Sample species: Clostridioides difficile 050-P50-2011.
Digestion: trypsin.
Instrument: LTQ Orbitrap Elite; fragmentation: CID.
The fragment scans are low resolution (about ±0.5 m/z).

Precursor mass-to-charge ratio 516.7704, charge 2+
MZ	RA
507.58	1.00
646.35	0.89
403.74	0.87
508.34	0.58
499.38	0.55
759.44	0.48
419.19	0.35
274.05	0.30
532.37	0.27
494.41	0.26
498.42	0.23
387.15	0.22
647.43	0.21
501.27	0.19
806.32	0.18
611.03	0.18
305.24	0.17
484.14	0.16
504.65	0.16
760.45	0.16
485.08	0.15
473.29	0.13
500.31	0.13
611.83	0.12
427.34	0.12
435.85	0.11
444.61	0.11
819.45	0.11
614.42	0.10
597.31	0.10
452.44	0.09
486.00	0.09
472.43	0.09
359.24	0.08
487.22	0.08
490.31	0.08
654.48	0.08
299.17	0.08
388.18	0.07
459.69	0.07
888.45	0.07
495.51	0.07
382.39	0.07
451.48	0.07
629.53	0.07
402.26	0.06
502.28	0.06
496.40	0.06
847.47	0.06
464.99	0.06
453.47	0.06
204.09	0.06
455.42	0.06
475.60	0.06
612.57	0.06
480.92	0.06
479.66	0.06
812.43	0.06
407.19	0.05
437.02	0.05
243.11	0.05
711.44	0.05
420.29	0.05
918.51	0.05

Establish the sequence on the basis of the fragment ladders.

The precursor ion (m/z 516.7704, charge 2+) has a neutral mass of 1031.526 Da.

Series: y; read from: C-terminus; start: water plus a proton (19.018):
y2 204.09: +185.07 = a gap that could be A + N, or G + K/Q
y3 305.24: +101.15 = T
y4 419.19: +113.95 = N
y5 532.37: +113.18 = L/I
y6 646.35: +113.98 = N
y7 759.44: +113.09 = L/I
y8 888.45: +129.01 = E
Mass difference, last y ion to MH+: 144.08 = a gap that could be G + S

Beginning at a proton (1.007), read the b ions from the N-terminus:
b ion 274.05: +273.04 = a gap that could be S + W
b ion 387.15: +113.10 = L/I
b ion 501.27: +114.12 = N
b ion 614.42: +113.15 = L/I

Partial sequence: <gap 144.08>ELNLNT<gap 185.07>. I and L are not distinguished.

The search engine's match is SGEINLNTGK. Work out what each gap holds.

144.08 = SG (calculated 144.053)
185.07 = GK (calculated 185.116)
Total: 1031.525 Da calculated, 1031.526 Da from the precursor.

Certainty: very high, 99%
Fragment annotation: 507.58 p-18^2+, 646.35 y6, 759.44 y7, 419.19 y4, 274.05 b3, 532.37 y5, 387.15 b4, 647.43 y6 isotope, 501.27 b5, 305.24 y3, 484.14 b5-17, 760.45 y7 isotope, 473.29 y9^2+ or a5, 435.85 y8-18^2+, 614.42 b6, 597.31 b6-17, 359.24 a4, 388.18 b4 isotope, 888.45 y8, 402.26 y4-17, 502.28 b5 isotope, 204.09 y2, 812.43 b8-17, 711.44 b7-17, 420.29 y4 isotope